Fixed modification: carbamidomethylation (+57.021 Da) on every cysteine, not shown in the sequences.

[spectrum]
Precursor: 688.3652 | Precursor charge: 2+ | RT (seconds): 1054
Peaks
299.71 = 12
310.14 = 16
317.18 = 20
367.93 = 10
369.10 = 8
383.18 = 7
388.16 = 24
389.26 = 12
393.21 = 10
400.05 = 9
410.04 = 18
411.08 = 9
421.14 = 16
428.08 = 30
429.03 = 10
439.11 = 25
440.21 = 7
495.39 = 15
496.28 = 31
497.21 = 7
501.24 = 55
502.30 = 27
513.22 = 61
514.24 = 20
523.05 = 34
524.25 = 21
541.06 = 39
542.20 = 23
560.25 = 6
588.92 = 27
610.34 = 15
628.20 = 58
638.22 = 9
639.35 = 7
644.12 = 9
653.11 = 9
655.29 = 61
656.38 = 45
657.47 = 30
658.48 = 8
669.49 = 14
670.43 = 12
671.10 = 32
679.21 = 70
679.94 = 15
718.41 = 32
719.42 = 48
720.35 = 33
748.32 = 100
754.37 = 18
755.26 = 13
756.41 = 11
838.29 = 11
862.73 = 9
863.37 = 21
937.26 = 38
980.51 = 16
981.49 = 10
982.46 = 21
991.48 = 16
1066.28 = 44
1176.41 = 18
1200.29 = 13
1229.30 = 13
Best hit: AQGQKDPLVEYK
Certainty: 99%
Mods: none
Chemical formula: C61H98N16O20
Theoretical neutral mass: 1374.7143 Da
Mass error: +1.1 ppm
Cleavages seen: 8 of 11
From protein: Protein translocase subunit SecA (secA, B2UPV6)
Position in protein: 935-946
Organism: Akkermansia muciniphila
Observed mass: 1374.716 Da
Fragment assignments: [(310.14, "y2"), (421.14, "y3-H2O"), (439.11, "y3"), (440.21, "y3+i"), (496.28, "y8(2+)"), (513.22, "b5"), (514.24, "b5+i"), (560.25, "y9(2+)"), (588.92, "y10(2+)"), (628.20, "b6"), (679.21, "precursor-H2O(2+)"), (748.32, "y6"), (838.29, "b8"), (863.37, "y7"), (991.48, "y8"), (1176.41, "y10")]

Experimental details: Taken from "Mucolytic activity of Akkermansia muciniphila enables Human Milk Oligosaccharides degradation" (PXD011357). Species of origin: Akkermansia muciniphila ATCC BAA-835. Cell pellets lysed in SDS/DTT buffer by sonication; 40 µg protein run on a Bis-Tris gel, each lane cut into 3 slices, in-gel trypsin digestion; nLC-MS/MS on LTQ-Orbitrap XL, MaxQuant label-free quantification. Sample conditions: strain: Muc T (ATCC BAA-835); material: cells; genotype: wild type; medium: basal medium with 0.5% purified mucin; time: 15 h. The proteins underwent trypsin digestion. The peptide ions were fragmented by CID. Fragments were measured at unit resolution, so match them within 0.5 m/z.